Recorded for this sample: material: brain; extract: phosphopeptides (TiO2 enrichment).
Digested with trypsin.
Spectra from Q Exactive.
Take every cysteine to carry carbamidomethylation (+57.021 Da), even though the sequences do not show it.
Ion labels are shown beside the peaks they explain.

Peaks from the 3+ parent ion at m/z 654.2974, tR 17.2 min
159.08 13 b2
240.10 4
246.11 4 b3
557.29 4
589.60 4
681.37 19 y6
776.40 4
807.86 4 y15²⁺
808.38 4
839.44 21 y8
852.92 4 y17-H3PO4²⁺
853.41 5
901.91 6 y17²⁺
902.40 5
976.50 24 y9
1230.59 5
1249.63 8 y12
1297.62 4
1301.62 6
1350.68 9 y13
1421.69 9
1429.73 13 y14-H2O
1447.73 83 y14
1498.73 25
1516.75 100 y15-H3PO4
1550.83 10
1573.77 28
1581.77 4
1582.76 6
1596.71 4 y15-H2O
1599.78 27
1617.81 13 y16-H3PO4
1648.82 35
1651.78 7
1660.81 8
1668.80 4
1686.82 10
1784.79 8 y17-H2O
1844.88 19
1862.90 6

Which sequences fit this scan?
SASTS[Phospho]PTSSVHGTPTHQAK
Assignment confidence: good, 95%
Could also be: none in contention

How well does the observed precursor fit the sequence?
The theoretical m/z is 654.2969, which gives an error of +0.8 ppm.